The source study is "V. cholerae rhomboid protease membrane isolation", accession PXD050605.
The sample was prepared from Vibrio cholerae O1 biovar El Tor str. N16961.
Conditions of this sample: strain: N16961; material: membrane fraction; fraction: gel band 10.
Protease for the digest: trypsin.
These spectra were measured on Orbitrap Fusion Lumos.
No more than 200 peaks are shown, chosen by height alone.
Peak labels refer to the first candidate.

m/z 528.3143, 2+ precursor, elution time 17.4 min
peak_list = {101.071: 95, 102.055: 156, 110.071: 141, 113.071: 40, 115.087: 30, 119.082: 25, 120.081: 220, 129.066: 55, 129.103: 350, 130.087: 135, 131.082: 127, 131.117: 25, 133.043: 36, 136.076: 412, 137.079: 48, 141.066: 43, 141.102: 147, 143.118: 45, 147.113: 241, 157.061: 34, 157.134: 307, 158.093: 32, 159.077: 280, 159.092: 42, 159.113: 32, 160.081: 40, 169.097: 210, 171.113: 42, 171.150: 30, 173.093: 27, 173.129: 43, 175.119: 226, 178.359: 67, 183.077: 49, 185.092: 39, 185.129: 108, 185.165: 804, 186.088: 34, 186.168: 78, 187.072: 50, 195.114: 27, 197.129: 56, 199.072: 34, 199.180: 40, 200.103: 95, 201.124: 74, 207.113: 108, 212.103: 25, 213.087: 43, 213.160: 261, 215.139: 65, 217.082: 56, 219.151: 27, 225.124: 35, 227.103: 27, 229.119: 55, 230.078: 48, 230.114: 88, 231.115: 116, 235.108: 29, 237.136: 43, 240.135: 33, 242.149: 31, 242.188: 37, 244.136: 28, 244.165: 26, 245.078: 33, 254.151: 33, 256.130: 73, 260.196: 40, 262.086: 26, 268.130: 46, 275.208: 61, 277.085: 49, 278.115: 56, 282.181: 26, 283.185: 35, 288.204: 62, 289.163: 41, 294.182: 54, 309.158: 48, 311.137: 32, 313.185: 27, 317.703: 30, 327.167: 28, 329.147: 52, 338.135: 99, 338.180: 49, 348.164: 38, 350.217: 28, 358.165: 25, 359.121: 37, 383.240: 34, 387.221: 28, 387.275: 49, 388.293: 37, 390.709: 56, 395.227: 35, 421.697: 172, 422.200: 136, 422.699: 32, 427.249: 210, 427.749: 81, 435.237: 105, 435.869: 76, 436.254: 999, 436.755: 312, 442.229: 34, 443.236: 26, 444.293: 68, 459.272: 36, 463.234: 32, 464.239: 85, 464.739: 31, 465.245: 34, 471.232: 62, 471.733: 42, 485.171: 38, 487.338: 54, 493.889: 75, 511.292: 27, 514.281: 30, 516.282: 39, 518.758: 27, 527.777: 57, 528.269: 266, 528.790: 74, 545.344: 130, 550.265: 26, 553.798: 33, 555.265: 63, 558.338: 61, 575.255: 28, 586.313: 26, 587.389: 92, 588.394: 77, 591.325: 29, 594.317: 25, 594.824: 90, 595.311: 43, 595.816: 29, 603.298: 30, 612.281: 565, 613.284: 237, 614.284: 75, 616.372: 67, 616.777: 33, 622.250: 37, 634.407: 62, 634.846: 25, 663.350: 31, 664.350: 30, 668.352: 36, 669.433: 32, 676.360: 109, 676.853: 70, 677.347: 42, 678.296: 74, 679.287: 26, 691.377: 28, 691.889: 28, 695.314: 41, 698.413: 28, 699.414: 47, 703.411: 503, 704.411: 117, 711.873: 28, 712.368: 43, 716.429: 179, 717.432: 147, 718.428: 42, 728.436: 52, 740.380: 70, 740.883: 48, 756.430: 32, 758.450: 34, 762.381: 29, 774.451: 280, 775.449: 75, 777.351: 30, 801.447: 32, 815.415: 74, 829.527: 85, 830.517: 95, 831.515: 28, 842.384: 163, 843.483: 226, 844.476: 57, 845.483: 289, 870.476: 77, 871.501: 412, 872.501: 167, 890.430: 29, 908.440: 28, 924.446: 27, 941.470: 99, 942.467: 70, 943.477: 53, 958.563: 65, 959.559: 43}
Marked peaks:
175.119 y1+
387.275 y3+
444.293 y4+
545.344 y5+
703.411 y7+
774.451 y8+
871.501 y9+
436.254 y9++
185.129 b2+
282.181 b3+
511.292 b6+
158.093 y1-NH3+
756.430 y8-H2O+
427.249 y9-H2O++
157.134 a2+
256.130 internal PAS
327.167 internal PASA
427.749 y9-H2O++ isotope
436.755 y9++ isotope
704.411 y7+ isotope
775.449 y8+ isotope
872.501 y9+ isotope
Proposed peptide: AIPASATGLVR
Conf.: secure
Modified residues: none
Formula: C46H82N14O14
Calculated mass: 1054.6135 Da
Error: +0.5 ppm
Matched intensity: 24%
Cleavages seen: 7 of 10
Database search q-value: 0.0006
From protein: Gamma-glutamylcyclotransferase AIG2-like domain-containing protein (VC_2335, Q9KPN1)
Location: 36-46
Observed mass: 1054.614 Da
Order not fixed by the main ion series: A1-I2, S5-A6, L9-V10
Another precursor seems to contribute: TGAYNDEIEAQLKK, charge 3, m/z 527.27; its peaks: y1+ 147.113, b2+ 159.077, b3+ 230.114, y2+ 275.208, y3+ 388.293, y5+ 587.389, b6+ 622.250, y6+ 716.429, y8+ 958.563